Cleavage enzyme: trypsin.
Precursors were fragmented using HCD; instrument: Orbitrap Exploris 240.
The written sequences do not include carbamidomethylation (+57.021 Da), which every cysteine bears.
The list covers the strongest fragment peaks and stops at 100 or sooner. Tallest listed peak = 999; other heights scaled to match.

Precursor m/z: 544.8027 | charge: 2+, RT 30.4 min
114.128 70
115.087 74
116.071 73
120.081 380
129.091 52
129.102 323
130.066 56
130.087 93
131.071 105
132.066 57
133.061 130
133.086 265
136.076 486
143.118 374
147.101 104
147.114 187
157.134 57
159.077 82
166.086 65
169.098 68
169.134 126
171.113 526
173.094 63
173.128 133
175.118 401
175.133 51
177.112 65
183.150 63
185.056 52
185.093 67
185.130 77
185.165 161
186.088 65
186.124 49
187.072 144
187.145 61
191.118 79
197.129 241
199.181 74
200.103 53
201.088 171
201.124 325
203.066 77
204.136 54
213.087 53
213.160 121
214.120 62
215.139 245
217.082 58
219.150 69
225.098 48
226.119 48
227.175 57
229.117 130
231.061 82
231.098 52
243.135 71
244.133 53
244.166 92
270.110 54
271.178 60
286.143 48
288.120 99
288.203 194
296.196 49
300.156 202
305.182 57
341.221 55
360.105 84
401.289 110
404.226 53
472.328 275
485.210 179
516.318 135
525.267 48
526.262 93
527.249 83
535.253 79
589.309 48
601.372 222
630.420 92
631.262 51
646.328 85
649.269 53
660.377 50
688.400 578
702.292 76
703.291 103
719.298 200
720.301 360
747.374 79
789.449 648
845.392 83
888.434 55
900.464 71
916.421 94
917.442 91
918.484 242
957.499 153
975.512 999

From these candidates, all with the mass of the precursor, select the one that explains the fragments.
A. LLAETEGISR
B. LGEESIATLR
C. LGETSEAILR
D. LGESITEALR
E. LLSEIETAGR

Answer: C

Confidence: confident
Explained peaks:
- 143.118: a2+
- 171.113: b2+
- 175.118: y1+
- 270.110: internal GET-H2O
- 271.178: y2-NH3+
- 288.120: internal GET
- 288.203: y2+
- 300.156: b3+
- 401.289: y3+
- 472.328: y4+
- 601.372: y5+
- 688.400: y6+
- 789.449: y7+
- 918.484: y8+
- 957.499: y9-H2O+
- 975.512: y9+